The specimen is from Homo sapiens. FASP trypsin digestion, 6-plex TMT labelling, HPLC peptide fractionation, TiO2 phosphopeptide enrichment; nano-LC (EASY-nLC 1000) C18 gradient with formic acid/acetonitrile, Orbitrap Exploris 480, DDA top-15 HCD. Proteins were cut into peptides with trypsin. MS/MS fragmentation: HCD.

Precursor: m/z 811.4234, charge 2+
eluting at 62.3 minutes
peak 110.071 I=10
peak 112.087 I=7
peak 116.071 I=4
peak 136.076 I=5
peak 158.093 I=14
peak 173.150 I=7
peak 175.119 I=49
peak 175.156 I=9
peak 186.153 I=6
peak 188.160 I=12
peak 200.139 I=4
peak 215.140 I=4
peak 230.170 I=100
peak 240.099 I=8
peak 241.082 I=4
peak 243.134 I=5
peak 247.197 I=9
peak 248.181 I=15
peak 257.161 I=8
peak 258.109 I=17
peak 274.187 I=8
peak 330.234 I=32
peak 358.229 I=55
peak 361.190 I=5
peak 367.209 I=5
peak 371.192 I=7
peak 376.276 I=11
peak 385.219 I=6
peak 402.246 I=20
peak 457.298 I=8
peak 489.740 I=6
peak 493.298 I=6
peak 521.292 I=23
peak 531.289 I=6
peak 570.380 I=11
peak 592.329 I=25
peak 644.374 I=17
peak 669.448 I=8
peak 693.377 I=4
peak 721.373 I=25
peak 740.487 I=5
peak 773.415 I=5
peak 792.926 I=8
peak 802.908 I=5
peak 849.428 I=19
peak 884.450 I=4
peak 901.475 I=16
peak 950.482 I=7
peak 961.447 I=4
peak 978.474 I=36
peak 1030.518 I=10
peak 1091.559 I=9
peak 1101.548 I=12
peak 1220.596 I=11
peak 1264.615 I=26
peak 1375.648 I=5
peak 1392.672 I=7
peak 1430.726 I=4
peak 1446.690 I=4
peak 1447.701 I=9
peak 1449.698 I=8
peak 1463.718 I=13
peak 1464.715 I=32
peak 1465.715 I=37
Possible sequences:
#1 [TMT6plex]-QYAEQELEQVR (confident)
Monoisotopic mass: 1620.8310 Da
Matched intensity: 70%
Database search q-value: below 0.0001
Source protein: Stromal interaction molecule 2 (STIM2, Q9P246)
Species: Homo sapiens
Residues the ladder does not order: none
Ion assignments: 112.09 (imm. R-17); 136.08 (imm. Y); 158.09 (y1-17); 175.12 (y1); 215.14 (EL-28 internal); 230.17 (intact tag); 240.10 (EQ-18 internal); 243.13 (EL internal); 257.16 (y2-17); 258.11 (EQ internal); 274.19 (y2); 330.23 (a1); 358.23 (b1); 371.19 (QEL internal); 385.22 (y3-17); 402.25 (y3); 493.30 (a2); 521.29 (b2); 531.29 (y4); 592.33 (b3); 644.37 (y5); 693.38 (a4); 721.37 (b4); 773.42 (y6); 802.91 (parent-17^2); 849.43 (b5); 884.45 (y7-17); 901.48 (y7); 950.48 (a6); 961.45 (b6-17); 978.47 (b6); 1030.52 (y8); 1091.56 (b7); 1101.55 (y9); 1220.60 (b8); 1264.62 (y10)